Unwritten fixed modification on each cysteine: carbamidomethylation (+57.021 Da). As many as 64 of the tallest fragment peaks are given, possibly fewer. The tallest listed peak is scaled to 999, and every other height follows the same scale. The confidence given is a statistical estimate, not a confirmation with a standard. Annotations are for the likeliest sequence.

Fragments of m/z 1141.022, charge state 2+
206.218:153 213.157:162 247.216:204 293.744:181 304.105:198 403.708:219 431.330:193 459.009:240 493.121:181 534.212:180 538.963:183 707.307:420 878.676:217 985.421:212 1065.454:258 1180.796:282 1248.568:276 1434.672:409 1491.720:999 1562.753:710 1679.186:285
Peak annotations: 707.31 y6, 1434.67 y12, 1491.72 y13, 1562.75 y14
Best hit: LDCCGIAGPLEQFISDTCPK
Confidence: about even
Observed mass: 2280.029 Da

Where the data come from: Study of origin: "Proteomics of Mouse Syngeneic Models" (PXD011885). Sample organism: Mus musculus. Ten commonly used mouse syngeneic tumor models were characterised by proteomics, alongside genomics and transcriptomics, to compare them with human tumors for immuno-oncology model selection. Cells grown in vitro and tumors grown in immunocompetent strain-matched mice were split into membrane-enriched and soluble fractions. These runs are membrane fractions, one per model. Recorded for this sample: strain: EMT6; tumor type: breast cancer; extract: membrane-enriched fraction. The protease used was trypsin. Spectra were acquired by HCD fragmentation; the instrument was Q Exactive.